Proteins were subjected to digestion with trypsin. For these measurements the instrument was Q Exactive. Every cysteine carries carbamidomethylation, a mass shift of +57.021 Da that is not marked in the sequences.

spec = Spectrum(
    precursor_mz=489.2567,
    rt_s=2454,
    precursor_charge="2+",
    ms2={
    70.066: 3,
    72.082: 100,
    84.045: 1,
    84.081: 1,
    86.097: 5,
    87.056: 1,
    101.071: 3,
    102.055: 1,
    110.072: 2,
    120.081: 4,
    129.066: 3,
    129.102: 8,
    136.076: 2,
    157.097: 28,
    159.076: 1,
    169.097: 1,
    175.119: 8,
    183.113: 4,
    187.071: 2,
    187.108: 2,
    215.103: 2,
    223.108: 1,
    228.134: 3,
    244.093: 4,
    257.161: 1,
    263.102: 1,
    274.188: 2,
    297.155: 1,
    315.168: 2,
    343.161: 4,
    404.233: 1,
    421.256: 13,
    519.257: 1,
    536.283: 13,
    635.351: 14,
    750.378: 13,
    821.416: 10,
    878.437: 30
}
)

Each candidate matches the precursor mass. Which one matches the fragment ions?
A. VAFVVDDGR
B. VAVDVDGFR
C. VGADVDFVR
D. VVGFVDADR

C, namely VGADVDFVR. Ion types: b and y; matched: 2 for A, 3 for B, 11 for C and 2 for D.

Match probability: 99%
Peak identities:
ion	m/z
immonium V	72.08
y8	878.44
b2	157.10
y5	635.35
y3	421.26
y6	750.38
y4	536.28
y7	821.42
a2	129.10
y1	175.12
b4	343.16
immonium F	120.08
internal GAD	244.09
internal GA	129.07
b3	228.13
internal GA-CO	101.07
internal AD	187.07
a4	315.17
internal DV-CO	187.11
internal DV	215.10
y2	274.19
internal DF	263.10
internal AD-CO	159.08
y2-NH3	257.16
y4-NH3	519.26
y3-NH3	404.23